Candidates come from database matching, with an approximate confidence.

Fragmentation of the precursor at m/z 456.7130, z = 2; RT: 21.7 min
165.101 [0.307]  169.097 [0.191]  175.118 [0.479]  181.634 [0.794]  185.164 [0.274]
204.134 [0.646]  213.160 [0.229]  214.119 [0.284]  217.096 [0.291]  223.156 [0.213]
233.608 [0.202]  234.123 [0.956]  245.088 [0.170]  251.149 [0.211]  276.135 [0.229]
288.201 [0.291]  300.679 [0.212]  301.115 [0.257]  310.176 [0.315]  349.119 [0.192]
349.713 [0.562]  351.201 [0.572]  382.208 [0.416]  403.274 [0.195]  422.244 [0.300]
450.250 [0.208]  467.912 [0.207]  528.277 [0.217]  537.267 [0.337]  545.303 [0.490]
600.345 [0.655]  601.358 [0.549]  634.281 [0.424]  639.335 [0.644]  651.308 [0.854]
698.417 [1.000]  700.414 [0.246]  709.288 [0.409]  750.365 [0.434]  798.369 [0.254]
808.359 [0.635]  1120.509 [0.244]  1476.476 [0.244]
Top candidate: NFNDAFGK
Match probability: 99%
Formula: C41H57N11O13 | Theoretical neutral mass: 911.4137 Da | Precursor mass error: -2.5 ppm | Species: Saccharomyces cerevisiae | Precursor neutral mass: 911.411 Da
Labelled peaks:
165.101 [0.307] [n/a]  169.097 [0.191] [n/a]  175.118 [0.479] [n/a]  181.634 [0.794] [n/a]  185.164 [0.274] [n/a]
204.134 [0.646] [y2]  213.160 [0.229] [n/a]  214.119 [0.284] [n/a]  217.096 [0.291] [n/a]  223.156 [0.213] [n/a]
233.608 [0.202] [n/a]  234.123 [0.956] [a2]  245.088 [0.170] [b2-NH3]  251.149 [0.211] [n/a]  276.135 [0.229] [AFG internal]
288.201 [0.291] [n/a]  300.679 [0.212] [n/a]  301.115 [0.257] [NDA internal]  310.176 [0.315] [n/a]  349.119 [0.192] [n/a]
349.713 [0.562] [n/a]  351.201 [0.572] [y3]  382.208 [0.416] [n/a]  403.274 [0.195] [n/a]  422.244 [0.300] [y4]
450.250 [0.208] [n/a]  467.912 [0.207] [n/a]  528.277 [0.217] [n/a]  537.267 [0.337] [y5]  545.303 [0.490] [n/a]
600.345 [0.655] [n/a]  601.358 [0.549] [n/a]  634.281 [0.424] [y6-NH3]  639.335 [0.644] [n/a]  651.308 [0.854] [y6]
698.417 [1.000] [n/a]  700.414 [0.246] [n/a]  709.288 [0.409] [b6]  750.365 [0.434] [n/a]  798.369 [0.254] [y7]
808.359 [0.635] [n/a]  1120.509 [0.244] [n/a]  1476.476 [0.244] [n/a]

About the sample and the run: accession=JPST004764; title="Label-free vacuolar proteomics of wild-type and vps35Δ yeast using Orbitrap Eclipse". The specimen is from Saccharomyces cerevisiae. Conditions of this sample: strain: BY4741; material: isolated vacuoles; genotype: vps35 deletion; time: stationary phase. Protease used: trypsin. Instrument used: Orbitrap Eclipse. Fragmentation used: HCD.